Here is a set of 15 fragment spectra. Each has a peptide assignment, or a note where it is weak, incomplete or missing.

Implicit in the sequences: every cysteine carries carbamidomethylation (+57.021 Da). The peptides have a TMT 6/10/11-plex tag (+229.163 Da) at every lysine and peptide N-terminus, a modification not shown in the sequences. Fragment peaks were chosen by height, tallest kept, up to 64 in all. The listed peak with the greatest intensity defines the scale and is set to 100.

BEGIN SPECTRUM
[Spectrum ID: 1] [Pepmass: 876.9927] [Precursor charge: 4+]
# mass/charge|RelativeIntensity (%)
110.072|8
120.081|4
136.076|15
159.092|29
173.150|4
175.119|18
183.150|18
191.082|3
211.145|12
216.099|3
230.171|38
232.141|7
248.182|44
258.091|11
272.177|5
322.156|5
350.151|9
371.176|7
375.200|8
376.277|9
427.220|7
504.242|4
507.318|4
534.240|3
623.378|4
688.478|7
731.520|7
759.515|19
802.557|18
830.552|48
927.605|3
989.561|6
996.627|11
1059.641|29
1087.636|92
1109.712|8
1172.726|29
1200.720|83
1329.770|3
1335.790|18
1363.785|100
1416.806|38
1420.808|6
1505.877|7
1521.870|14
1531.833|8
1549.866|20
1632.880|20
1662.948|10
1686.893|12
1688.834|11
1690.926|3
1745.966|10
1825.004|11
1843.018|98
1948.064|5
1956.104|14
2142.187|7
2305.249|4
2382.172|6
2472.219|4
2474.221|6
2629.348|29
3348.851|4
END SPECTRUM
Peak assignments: y1 +R at 175.119, y3 +AE at 375.200, y4 +E at 504.242, y6 +QK at 989.561, y9 +QIV at 1329.770, y10 +S at 1416.806, y11 +D at 1531.833, y12 +T at 1632.880, y13 +L at 1745.966, y14 +P at 1843.018, y15 +L at 1956.104, y16 +W at 2142.187, y17 +Y at 2305.249, b2 +TK at 688.478, b3 +A at 759.515, b4 +A at 830.552, b5 +P at 927.605, b6 +C at 1087.636, b7 +I at 1200.720, b8 +Y at 1363.785, b9 +W at 1549.866, b10 +L at 1662.948, y14-H2O at 1825.004, a3 at 731.520, a4 at 802.557, a6 at 1059.641, a7 at 1172.726, a8 at 1335.790, a9 at 1521.870, internal LP-CO at 183.150, internal LP at 211.145, internal SQ at 216.099, internal PC at 258.091, internal YW-CO at 322.156, internal YW at 350.151, internal PCI at 371.176, internal PLTD at 427.220, internal PCIY at 534.240, immonium Y at 136.076, immonium W at 159.092, tag ion at 230.171
Matches:
#1 TKAAPCIYWLPLTDSQIVQKEAER: 99%
PTMs: only the fixed ones | Explained intensity: 82% | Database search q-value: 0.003 | Order taken from the database: T1-K2, Q16-V18, Q19-K20, A22-E23

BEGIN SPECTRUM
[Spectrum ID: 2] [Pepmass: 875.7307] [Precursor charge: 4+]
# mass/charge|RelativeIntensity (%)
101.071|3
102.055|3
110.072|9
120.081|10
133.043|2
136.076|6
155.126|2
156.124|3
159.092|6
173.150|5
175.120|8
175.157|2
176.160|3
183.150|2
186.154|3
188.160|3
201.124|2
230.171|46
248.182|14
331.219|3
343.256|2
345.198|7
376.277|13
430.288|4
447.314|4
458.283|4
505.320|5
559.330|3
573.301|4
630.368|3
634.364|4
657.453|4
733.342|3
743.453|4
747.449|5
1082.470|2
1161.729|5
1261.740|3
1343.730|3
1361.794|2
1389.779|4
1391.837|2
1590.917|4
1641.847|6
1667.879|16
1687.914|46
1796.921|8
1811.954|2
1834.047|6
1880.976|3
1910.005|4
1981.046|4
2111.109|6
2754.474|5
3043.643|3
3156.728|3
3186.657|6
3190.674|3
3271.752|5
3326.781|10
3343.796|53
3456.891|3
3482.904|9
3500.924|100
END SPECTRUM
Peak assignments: y1 +K at 376.277, y2 +E at 505.320, y3 +E at 634.364, y4 +L at 747.449, y6 +GK at 1161.729, y10 at 1590.917, b1 +D at 345.198, b2 +L at 458.283, b3 +T at 559.330, b4 +A at 630.368, b5 +L at 743.453, b8 +CKE at 1389.779, b10 +YD at 1667.879, b11 +E at 1796.921, b12 +L at 1910.005, b13 +A at 1981.046, a2 at 430.288, a8 at 1361.794, immonium Q at 101.071, immonium E at 102.055, immonium C(cam) at 133.043, immonium Y at 136.076, tag ion at 230.171
Matches:
#1 DLTALCKEYDELAETQGKLEEK: 99%
PTMs: only the fixed ones | Explained intensity: 30% | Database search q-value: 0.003 | Order taken from the database: C6-E8, Y9-D10, E14-Q16, G17-K18

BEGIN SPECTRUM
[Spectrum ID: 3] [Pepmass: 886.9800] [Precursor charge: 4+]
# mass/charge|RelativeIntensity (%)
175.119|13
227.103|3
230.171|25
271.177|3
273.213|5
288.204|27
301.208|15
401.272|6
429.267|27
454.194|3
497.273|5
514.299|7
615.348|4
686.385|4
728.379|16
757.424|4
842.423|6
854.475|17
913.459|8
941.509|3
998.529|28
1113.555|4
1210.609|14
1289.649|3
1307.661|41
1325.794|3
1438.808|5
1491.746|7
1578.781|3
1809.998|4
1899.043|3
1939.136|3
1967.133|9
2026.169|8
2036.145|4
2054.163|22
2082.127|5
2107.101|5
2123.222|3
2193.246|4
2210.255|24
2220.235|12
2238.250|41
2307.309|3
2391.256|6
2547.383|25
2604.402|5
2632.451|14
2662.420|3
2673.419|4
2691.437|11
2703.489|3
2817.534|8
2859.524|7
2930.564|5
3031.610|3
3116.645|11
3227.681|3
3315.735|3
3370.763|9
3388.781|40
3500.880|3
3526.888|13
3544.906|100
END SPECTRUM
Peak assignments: y1 +R at 175.119, y2 +I at 288.204, y4 +PE at 514.299, y5 +T at 615.348, y6 +A at 686.385, y7 +A at 757.424, y8 +P at 854.475, y9 +S at 941.509, y10 +G at 998.529, y11 +D at 1113.555, y12 +P at 1210.609, y13 +P at 1307.661, y15 +PS at 1491.746, y16 +S at 1578.781, y19 +GNK at 2107.101, y22 +PAK at 2632.451, y23 +A at 2703.489, y24 +N at 2817.534, y27 +PSD at 3116.645, b1 +A at 301.208, b2 +Q at 429.267, b5 +PSD at 728.379, b6 +N at 842.423, b7 +A at 913.459, b10 +PAK at 1438.808, b13 +GNK at 1967.133, b14 +S at 2054.163, b16 +PS at 2238.250, b19 +PPD at 2547.383, b20 +G at 2604.402, b21 +S at 2691.437, b23 +PA at 2859.524, b24 +A at 2930.564, b25 +T at 3031.610, y2-NH3 at 271.177, y4-NH3 at 497.273, y13-H2O at 1289.649, y28-NH3 at 3227.681, b14-H2O at 2036.145, b16-H2O at 2220.235, b21-H2O at 2673.419, a1 at 273.213, a2 at 401.272, a13 at 1939.136, a14 at 2026.169, a16 at 2210.255, precursor at 3544.906, internal PE at 227.103, internal PPDGS at 454.194, tag ion at 230.171
Matches:
#1 AQPSDNAPAKGNKSPSPPDGSPAATPEIR: 99%
PTMs: only the fixed ones | Explained intensity: 86% | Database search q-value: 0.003 | Order taken from the database: P3-D5, P8-K10, G11-K13, P15-S16, P26-E27

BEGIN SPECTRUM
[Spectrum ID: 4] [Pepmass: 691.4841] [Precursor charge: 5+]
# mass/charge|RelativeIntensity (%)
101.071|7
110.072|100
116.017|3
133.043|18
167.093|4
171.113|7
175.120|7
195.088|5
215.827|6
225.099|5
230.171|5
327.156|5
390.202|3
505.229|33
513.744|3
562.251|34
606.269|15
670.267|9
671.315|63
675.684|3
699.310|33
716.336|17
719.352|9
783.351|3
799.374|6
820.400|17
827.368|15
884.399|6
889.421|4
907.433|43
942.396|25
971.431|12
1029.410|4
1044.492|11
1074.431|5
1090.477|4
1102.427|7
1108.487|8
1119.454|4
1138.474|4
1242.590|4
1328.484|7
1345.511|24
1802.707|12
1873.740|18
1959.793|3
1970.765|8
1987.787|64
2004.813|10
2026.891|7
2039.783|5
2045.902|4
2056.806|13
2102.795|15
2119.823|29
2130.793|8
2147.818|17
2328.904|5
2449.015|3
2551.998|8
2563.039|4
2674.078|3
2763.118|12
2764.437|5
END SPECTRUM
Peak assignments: y1 +R at 175.120, y5 at 670.267, y6 +L at 783.351, y7 +T at 884.399, y8 +S at 971.431, y9 +H at 1108.487, b1 +C at 390.202, b2 +D at 505.229, b3 +G at 562.251, b4 +H at 699.310, b5 +Q at 827.368, b6 +D at 942.396, b7 +C at 1102.427, b9 +QD at 1345.511, b13 at 1802.707, b14 +A at 1873.740, b15 +N at 1987.787, b16 +C at 2147.818, y5-CH4SO at 606.269, y6-CH4SO at 719.352, y7-CH4SO at 820.400, y8-CH4SO at 907.433, y9-CH4SO at 1044.492, y9-H2O at 1090.477, y11-CH4SO at 1242.590, y22-CH4SO at 2563.039, b9-NH3 at 1328.484, b15-NH3 at 1970.765, b16-NH3 at 2130.793, b18-NH3 at 2328.904, b20-H2O at 2551.998, a4 at 671.315, a5 at 799.374, a7 at 1074.431, a15 at 1959.793, a16 at 2119.823, internal GH-CO at 167.093, internal GH at 195.088, internal HS at 225.099, immonium Q at 101.071, immonium H at 110.072, immonium C(cam) at 133.043, tag ion at 230.171
Matches:
#1 CDGHQDCQDGRDEANCPTHSTLTCM(ox)SR: 99%
PTMs: oxidation on M25 | Explained intensity: 84% | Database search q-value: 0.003 | Order taken from the database: Q8-D9, G10-E13, P17-T18, T23-S26

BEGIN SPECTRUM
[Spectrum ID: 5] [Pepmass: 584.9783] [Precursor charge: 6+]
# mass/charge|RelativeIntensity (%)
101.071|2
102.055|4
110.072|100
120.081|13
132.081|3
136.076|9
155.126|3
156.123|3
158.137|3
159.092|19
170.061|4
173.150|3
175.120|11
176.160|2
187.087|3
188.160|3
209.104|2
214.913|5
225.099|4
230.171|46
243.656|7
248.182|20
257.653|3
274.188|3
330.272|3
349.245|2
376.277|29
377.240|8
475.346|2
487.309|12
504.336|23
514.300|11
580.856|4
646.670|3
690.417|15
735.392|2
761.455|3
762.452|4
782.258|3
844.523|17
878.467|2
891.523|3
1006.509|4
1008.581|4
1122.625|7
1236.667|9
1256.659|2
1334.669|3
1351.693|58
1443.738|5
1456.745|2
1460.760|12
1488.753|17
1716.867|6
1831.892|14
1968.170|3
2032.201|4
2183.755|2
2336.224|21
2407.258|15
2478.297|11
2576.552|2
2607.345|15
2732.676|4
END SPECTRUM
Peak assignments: y1 +K at 376.277, y2 +Q at 504.336, y3 +W at 690.417, y4 +A at 761.455, b4 at 1008.581, b5 +N at 1122.625, b6 +N at 1236.667, b7 +D at 1351.693, b8 +H at 1488.753, b10 +LD at 1716.867, b11 +D at 1831.892, b13 +FK at 2336.224, b14 +A at 2407.258, b15 +A at 2478.297, b16 +E at 2607.345, y2-NH3 at 487.309, b7-NH3 at 1334.669, a8 at 1460.760, internal HA at 209.104, internal DDFK at 735.392, immonium Q at 101.071, immonium E at 102.055, immonium H at 110.072, immonium F at 120.081, immonium Y at 136.076, immonium W at 159.092, tag ion at 230.171
Matches:
#1 YKEENNDHLDDFKAAEHAWQK: 99%
PTMs: only the fixed ones | Explained intensity: 73% | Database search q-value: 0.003 | Order taken from the database: Y1-E4, L9-D10, F12-K13

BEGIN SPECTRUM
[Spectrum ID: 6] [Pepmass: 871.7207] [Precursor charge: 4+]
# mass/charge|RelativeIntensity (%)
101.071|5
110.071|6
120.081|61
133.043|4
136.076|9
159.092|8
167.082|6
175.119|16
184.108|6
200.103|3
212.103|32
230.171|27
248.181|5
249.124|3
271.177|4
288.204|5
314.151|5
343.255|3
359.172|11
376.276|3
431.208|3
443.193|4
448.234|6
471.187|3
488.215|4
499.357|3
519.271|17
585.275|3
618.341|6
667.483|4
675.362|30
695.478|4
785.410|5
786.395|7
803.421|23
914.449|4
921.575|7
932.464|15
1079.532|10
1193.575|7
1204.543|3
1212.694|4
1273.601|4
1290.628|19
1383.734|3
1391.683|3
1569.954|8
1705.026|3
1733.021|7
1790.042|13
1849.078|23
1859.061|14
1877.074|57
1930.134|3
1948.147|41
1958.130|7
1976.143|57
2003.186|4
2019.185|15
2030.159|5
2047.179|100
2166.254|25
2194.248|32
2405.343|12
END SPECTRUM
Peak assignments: y1 +R at 175.119, y2 +L at 288.204, y3 +C at 448.234, y4 +A at 519.271, y5 +V at 618.341, y6 +G at 675.362, y7 +Q at 803.421, y8 +E at 932.464, y9 +F at 1079.532, y10 +N at 1193.575, y11 +P at 1290.628, b1 +I at 343.255, b2 +R at 499.357, b4 +PV at 695.478, b6 +PE at 921.575, b8 +YQ at 1212.694, b9 +K at 1569.954, b10 +Y at 1733.021, b11 +G at 1790.042, b12 +S at 1877.074, b13 +V at 1976.143, b14 +A at 2047.179, b15 +F at 2194.248, b17 +PN at 2405.343, y2-NH3 at 271.177, y3-NH3 at 431.208, y7-NH3 at 786.395, y8-H2O at 914.449, y11-NH3 at 1273.601, b12-H2O at 1859.061, b13-H2O at 1958.130, b14-NH3 at 2030.159, a4 at 667.483, a10 at 1705.026, a12 at 1849.078, a13 at 1948.147, a14 at 2019.185, a15 at 2166.254, internal PN-CO at 184.108, internal PN at 212.103, internal FPN at 359.172, internal PNFE at 488.215, immonium Q at 101.071, immonium F at 120.081, immonium C(cam) at 133.043, immonium Y at 136.076, tag ion at 230.171
Matches:
#1 IRPVPEYQKYGSVAFPNFEQGVACLR: 99%
PTMs: only the fixed ones | Explained intensity: 91% | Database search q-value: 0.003 | Order taken from the database: P3-V4, P5-E6, Y7-Q8

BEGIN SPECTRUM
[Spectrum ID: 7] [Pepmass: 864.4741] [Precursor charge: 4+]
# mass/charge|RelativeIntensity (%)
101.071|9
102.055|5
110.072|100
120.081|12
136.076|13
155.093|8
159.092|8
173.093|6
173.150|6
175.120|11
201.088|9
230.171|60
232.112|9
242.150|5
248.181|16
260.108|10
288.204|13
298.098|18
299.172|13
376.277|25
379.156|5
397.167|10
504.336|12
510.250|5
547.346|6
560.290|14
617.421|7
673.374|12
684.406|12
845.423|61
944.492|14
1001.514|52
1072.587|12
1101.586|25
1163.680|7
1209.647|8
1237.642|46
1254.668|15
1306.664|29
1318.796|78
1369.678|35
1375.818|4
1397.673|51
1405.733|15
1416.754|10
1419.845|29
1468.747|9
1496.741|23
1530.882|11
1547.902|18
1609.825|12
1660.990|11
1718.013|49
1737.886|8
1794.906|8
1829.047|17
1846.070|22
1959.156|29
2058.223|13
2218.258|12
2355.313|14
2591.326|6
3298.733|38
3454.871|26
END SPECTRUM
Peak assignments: y1 +K at 376.277, y2 +Q at 504.336, y3 +I at 617.421, y7 at 1318.796, y8 +T at 1419.845, y9 +Q at 1547.902, y10 +L at 1660.990, y11 +G at 1718.013, y12 +Q at 1846.070, y13 +L at 1959.156, y14 +V at 2058.223, y15 +C at 2218.258, y16 +H at 2355.313, b3 +SNE at 560.290, b4 +L at 673.374, b6 +GD at 845.423, b7 +V at 944.492, b8 +G at 1001.514, b10 +VH at 1237.642, b11 +C at 1397.673, b12 +V at 1496.741, b13 +L at 1609.825, b14 +Q at 1737.886, b15 +G at 1794.906, y9-NH3 at 1530.882, y12-NH3 at 1829.047, a10 at 1209.647, a11 at 1369.678, a12 at 1468.747, precursor at 3454.871, internal CV-CO at 232.112, internal LQ at 242.150, internal CV at 260.108, internal HC at 298.098, internal LQG at 299.172, internal VHC at 397.167, internal HCVL at 510.250, immonium Q at 101.071, immonium E at 102.055, immonium H at 110.072, tag ion at 230.171
Matches:
#1 SNELGDVGVHCVLQGLQTPSCKIQK: 99%
PTMs: only the fixed ones | Explained intensity: 77% | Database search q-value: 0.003 | Order taken from the database: S1-E3, G5-D6, P19-K22

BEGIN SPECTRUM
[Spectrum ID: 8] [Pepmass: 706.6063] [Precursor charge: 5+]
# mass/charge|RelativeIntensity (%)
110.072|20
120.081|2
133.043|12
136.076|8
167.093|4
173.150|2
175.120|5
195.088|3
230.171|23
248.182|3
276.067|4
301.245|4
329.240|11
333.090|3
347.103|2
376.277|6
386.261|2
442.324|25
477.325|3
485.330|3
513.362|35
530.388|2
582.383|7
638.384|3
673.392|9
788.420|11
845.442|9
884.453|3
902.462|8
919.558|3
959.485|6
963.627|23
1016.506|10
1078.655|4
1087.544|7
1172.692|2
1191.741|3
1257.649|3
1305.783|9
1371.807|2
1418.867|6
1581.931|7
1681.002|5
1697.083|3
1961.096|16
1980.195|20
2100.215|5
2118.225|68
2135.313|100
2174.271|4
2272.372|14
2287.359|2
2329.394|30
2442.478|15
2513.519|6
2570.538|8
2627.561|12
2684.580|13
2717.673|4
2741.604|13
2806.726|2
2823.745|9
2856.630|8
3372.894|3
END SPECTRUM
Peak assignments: y1 +K at 376.277, y2 +T at 477.325, y4 +KE at 963.627, y5 +D at 1078.655, y6 +L at 1191.741, y7 +N at 1305.783, y8 +I at 1418.867, y9 +Y at 1581.931, y10 +V at 1681.002, y12 +PK at 2135.313, y13 +H at 2272.372, y14 +G at 2329.394, y15 +L at 2442.478, y16 +A at 2513.519, y17 +G at 2570.538, y18 +G at 2627.561, y19 +G at 2684.580, y20 +G at 2741.604, y21 +D at 2856.630, b1 +V at 329.240, b2 +I at 442.324, b3 +A at 513.362, b4 +C at 673.392, b5 +D at 788.420, b6 +G at 845.442, b7 +G at 902.462, b8 +G at 959.485, b9 +G at 1016.506, b10 +A at 1087.544, b12 +LG at 1257.649, b7-H2O at 884.453, a1 at 301.245, internal GH-CO at 167.093, internal GH at 195.088, internal CD at 276.067, internal CDG at 333.090, internal ACD at 347.103, immonium H at 110.072, immonium C(cam) at 133.043, immonium Y at 136.076, tag ion at 230.171
Matches:
#1 VIACDGGGGALGHPKVYINLDKETK: 99%
PTMs: only the fixed ones | Explained intensity: 74% | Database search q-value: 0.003 | Order taken from the database: P14-K15, K22-E23

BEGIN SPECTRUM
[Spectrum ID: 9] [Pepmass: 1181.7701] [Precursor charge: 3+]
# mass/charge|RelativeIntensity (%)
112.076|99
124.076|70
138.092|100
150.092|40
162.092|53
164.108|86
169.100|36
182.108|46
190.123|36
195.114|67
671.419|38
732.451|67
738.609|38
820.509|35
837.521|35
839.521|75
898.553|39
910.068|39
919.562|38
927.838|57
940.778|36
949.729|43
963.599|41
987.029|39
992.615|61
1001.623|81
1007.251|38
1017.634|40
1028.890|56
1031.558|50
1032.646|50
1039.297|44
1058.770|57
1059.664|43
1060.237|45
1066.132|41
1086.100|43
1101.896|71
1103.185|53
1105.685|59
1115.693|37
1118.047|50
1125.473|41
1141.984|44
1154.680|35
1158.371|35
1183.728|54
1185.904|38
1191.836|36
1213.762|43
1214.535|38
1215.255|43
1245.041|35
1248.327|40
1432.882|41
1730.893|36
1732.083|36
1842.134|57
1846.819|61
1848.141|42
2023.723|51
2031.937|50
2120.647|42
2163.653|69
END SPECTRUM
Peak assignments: no ion series assigned
Matches: not identified

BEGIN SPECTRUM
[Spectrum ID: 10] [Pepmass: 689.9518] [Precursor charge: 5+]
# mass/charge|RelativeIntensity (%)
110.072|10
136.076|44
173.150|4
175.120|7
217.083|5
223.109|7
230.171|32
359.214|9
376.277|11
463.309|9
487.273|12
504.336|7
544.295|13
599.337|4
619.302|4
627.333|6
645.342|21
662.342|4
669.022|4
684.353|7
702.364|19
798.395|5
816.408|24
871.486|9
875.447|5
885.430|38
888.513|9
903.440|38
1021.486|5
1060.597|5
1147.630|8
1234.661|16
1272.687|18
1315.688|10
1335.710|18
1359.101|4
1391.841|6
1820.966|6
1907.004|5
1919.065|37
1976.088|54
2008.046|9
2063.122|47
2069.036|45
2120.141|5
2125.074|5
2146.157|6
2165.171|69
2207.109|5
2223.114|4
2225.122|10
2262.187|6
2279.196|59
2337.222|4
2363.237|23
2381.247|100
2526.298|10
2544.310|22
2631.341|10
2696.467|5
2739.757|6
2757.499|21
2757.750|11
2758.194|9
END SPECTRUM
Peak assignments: y1 +K at 376.277, y2 +S at 463.309, y6 at 888.513, y8 +AT at 1060.597, y9 +S at 1147.630, y10 +S at 1234.661, y11 +T at 1335.710, y14 +PKE at 1919.065, y15 +G at 1976.088, y16 +S at 2063.122, y18 +DT at 2279.196, b1 +E at 359.214, b2 +Q at 487.273, b3 +G at 544.295, b4 +T at 645.342, b5 +G at 702.364, b6 +N at 816.408, b7 +S at 903.440, y6-NH3 at 871.486, y17-H2O at 2146.157, y18-NH3 at 2262.187, y19-NH3 at 2363.237, y20-NH3 at 2526.298, b4-H2O at 627.333, b5-H2O at 684.353, b6-H2O at 798.395, b7-H2O at 885.430, a7 at 875.447, internal TD at 217.083, immonium Y at 136.076, tag ion at 230.171
Matches:
#1 EQGTGNSYTDTSGPKETSSATPGRDSK: 99%
PTMs: only the fixed ones | Explained intensity: 58% | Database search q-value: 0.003 | Order taken from the database: Y8-T9, D10-T11, P14-E16, A20-T21, P22-D25

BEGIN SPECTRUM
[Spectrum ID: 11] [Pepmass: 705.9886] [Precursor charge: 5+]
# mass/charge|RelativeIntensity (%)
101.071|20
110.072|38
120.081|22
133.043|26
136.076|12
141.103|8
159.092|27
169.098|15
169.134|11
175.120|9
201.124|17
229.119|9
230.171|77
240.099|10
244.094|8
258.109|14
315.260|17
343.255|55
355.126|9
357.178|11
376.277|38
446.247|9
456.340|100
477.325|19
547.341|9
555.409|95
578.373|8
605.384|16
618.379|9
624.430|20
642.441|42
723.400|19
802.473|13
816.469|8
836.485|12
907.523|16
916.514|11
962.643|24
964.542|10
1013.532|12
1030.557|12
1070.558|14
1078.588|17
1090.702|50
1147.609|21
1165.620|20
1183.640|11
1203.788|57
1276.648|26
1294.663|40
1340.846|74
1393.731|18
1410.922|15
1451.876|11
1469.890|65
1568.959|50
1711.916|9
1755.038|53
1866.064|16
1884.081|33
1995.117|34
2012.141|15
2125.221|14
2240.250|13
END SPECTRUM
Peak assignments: y1 +K at 376.277, y2 +T at 477.325, y3 +Q at 605.384, y4 +K at 962.643, y5 +Q at 1090.702, y6 +L at 1203.788, y7 +H at 1340.846, y8 +E at 1469.890, y9 +V at 1568.959, y10 +W at 1755.038, y11 +E at 1884.081, y12 +Q at 2012.141, y13 +L at 2125.221, y14 +D at 2240.250, b1 +I at 343.255, b2 +L at 456.340, b3 +V at 555.409, b4 +S at 642.441, b5 +C at 802.473, b6 +N at 916.514, b7 +N at 1030.557, y8-H2O at 1451.876, y11-H2O at 1866.064, y12-NH3 at 1995.117, b4-H2O at 624.430, b7-NH3 at 1013.532, a1 at 315.260, internal DL-CO at 201.124, internal DL at 229.119, internal QE-H2O at 240.099, internal QD at 244.094, internal QE at 258.109, internal QDL at 357.178, immonium Q at 101.071, immonium H at 110.072, immonium C(cam) at 133.043, immonium W at 159.092, tag ion at 230.171
Matches:
#1 ILVSCNNQQDLQEWVEHLQKQTK: 99%
PTMs: only the fixed ones | Explained intensity: 76% | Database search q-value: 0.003 | Order taken from the database: none

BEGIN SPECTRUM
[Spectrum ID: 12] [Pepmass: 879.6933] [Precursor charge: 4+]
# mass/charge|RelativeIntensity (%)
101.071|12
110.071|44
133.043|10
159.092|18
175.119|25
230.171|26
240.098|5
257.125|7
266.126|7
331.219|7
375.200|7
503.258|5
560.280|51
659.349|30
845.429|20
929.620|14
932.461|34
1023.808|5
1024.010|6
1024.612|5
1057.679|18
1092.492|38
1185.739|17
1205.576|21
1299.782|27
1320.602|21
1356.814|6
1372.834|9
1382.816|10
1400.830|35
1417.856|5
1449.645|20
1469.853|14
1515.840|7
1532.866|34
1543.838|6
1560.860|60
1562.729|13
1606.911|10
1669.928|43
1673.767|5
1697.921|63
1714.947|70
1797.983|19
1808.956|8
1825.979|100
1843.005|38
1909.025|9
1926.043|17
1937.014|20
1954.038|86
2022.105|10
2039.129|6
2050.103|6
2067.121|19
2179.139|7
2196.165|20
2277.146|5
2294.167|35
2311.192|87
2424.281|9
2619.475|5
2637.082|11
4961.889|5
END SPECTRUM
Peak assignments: y1 +R at 175.119, y3 +AE at 375.200, y4 +Q at 503.258, y5 +G at 560.280, y6 +V at 659.349, y7 +W at 845.429, y8 +S at 932.461, y9 +C at 1092.492, y10 +L at 1205.576, y11 +D at 1320.602, y12 +E at 1449.645, y13 +L at 1562.729, b1 +T at 331.219, b4 +LQK at 929.620, b5 +Q at 1057.679, b6 +Q at 1185.739, b7 +N at 1299.782, b8 +T at 1400.830, b9 +C at 1560.860, b10 +H at 1697.921, b11 +Q at 1825.979, b12 +Q at 1954.038, b13 +L at 2067.121, b14 +E at 2196.165, b15 +D at 2311.192, b16 +L at 2424.281, y14-NH3 at 1673.767, b8-H2O at 1382.816, b9-NH3 at 1543.838, b11-NH3 at 1808.956, b12-NH3 at 1937.014, b13-NH3 at 2050.103, b14-NH3 at 2179.139, b15-NH3 at 2294.167, a8 at 1372.834, a9 at 1532.866, a10 at 1669.928, a11 at 1797.983, a12 at 1926.043, a13 at 2039.129, internal QQ at 257.125, internal HQ at 266.126, immonium Q at 101.071, immonium H at 110.071, immonium C(cam) at 133.043, immonium W at 159.092, tag ion at 230.171
Matches:
#1 TLQKQQNTCHQQLEDLCSWVGQAER: 99%
PTMs: only the fixed ones | Explained intensity: 85% | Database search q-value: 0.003 | Order taken from the database: L2-K4, A23-E24

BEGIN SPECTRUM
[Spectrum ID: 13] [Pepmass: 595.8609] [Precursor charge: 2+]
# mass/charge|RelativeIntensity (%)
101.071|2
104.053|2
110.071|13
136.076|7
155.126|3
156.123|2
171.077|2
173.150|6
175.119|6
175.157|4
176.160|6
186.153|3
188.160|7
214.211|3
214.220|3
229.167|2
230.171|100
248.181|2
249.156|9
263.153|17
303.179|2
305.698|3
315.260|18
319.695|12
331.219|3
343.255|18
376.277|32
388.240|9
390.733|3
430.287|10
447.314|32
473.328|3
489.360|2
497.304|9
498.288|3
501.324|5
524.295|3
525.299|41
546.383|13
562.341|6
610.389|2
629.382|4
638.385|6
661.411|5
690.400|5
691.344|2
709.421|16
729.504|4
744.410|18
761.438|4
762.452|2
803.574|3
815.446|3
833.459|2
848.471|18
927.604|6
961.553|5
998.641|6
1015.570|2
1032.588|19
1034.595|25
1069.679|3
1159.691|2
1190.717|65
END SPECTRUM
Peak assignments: y1 +K at 376.277, y2 +A at 447.314, y3 +D at 562.341, y4 +Q at 690.400, y5 +A at 761.438, y6 +S at 848.471, b1 +I at 343.255, b2 +S at 430.287, b3 +A at 501.324, b4 +Q at 629.382, b5 +D at 744.410, b6 +A at 815.446, a1 at 315.260, a3 at 473.328, precursor at 1190.717, immonium Q at 101.071, tag ion at 230.171
Matches:
#1 ISAQDAK: 85%
PTMs: only the fixed ones | Explained intensity: 52% | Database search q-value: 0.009 | Order taken from the database: none

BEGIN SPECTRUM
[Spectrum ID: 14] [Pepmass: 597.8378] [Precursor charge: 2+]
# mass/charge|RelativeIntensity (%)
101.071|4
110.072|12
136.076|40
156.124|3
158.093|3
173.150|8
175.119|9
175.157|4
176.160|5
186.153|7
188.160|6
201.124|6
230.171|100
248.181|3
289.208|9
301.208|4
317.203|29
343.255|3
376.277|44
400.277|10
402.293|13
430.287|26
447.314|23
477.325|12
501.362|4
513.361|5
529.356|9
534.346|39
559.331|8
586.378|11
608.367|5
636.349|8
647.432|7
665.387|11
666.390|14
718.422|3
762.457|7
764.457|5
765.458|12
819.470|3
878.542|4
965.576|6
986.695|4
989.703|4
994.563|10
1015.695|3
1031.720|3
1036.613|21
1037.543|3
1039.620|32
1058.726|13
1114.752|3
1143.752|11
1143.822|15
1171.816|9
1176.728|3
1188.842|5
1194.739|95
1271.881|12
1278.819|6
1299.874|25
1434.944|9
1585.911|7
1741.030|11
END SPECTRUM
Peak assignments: no ion series assigned
Matches: no reliable match

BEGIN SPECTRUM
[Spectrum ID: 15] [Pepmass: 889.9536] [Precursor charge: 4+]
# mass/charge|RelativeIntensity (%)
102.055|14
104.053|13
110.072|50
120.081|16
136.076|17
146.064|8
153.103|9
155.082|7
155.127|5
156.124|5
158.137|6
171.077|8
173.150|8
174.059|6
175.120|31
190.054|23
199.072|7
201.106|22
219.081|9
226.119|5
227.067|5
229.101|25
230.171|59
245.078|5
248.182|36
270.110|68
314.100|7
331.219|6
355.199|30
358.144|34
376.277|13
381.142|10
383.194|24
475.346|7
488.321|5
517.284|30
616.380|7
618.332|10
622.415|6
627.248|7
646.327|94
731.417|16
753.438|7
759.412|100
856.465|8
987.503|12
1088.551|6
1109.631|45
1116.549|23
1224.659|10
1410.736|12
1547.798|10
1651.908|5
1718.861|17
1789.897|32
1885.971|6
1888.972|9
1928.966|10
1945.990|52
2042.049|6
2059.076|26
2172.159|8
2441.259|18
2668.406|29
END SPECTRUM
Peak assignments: y1 +R at 175.120, y8 at 1109.631, y9 +D at 1224.659, y10 +W at 1410.736, y11 +H at 1547.798, y13 +GN at 1718.861, y14 +A at 1789.897, y15 +V at 1888.972, y16 +G at 1945.990, y17 +I at 2059.076, y18 +I at 2172.159, y21 +PGD at 2441.259, b1 +T at 331.219, b3 +AD at 517.284, b4 +E at 646.327, b5 +I at 759.412, b6 +P at 856.465, b7 +M at 987.503, b8 +E at 1116.549, y16-NH3 at 1928.966, y17-NH3 at 2042.049, a4 at 618.332, a5 at 731.417, a8 at 1088.551, internal PG at 155.082, internal PM-CO at 201.106, internal DE-H2O at 227.067, internal PM at 229.101, internal DE at 245.078, internal PGD at 270.110, internal PME at 358.144, internal PGDI at 383.194, internal PMEPGD at 627.248, immonium E at 102.055, immonium M at 104.053, immonium H at 110.072, immonium Y at 136.076, tag ion at 230.171
Matches:
#1 TADEIPMEPGDIIGVAGNHWDGYSKGVNR: 99%
PTMs: only the fixed ones | Explained intensity: 77% | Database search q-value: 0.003 | Order taken from the database: A2-D3, P9-D11, G17-N18, G22-N28

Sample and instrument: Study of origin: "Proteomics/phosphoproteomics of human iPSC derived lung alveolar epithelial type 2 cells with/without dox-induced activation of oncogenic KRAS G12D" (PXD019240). The material is from Homo sapiens. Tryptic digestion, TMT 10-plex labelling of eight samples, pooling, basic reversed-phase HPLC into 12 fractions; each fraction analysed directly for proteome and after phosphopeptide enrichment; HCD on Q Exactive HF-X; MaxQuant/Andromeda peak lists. The protease here was trypsin. MS used: Q Exactive HF-X. Charge deconvolution was applied to those fragments whose charge was readable.